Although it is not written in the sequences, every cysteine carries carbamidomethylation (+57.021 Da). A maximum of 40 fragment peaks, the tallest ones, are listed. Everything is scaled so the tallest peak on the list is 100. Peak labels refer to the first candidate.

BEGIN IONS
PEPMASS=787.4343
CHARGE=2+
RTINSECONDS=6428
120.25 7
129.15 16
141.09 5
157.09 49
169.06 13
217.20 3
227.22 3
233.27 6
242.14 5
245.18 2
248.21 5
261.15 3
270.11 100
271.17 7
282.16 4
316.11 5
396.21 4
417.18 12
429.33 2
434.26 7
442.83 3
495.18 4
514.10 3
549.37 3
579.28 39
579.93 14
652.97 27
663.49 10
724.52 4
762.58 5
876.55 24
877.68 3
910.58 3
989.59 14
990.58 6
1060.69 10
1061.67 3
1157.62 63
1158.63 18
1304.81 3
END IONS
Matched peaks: {"248.21": "y2 +TK", "434.26": "y4 +SV", "549.37": "y5 +D", "663.49": "y6 +N", "762.58": "y7 +V", "876.55": "y8 +N", "989.59": "y9 +I", "1060.69": "y10 +A", "1157.62": "y11 +P", "579.28": "y11++", "1304.81": "y12 +F", "652.97": "y12++", "157.09": "b1 +[Carbamyl]-L", "270.11": "b2 +L", "242.14": "a2", "129.15": "a1 or y1-H2O", "417.18": "b3 or y4-NH3", "120.25": "Imm-F", "877.68": "y8 isotope", "990.58": "y9 isotope", "1061.67": "y10 isotope", "1158.63": "y11 isotope"}
Candidates, best first:
- [Carbamyl]-LLFPAINVNDSVTK (0.90)
Modified residues: carbamylation on the N-terminus
Elemental formula: C71H116N18O22
Theoretical neutral mass: 1572.8512 Da
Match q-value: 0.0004
Precursor neutral mass: 1572.854 Da
Stretches of unproven order: S11-V12, T13-K14

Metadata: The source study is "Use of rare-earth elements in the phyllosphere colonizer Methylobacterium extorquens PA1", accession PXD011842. The sample originates from Methylorubrum extorquens PA1. Experimental condition: strain: PA1; material: bacterial cells. Proteolysis was carried out with trypsin. Data were collected with HCD fragmentation on Orbitrap Fusion. Fragments were measured at unit resolution, so match them within 0.5 m/z.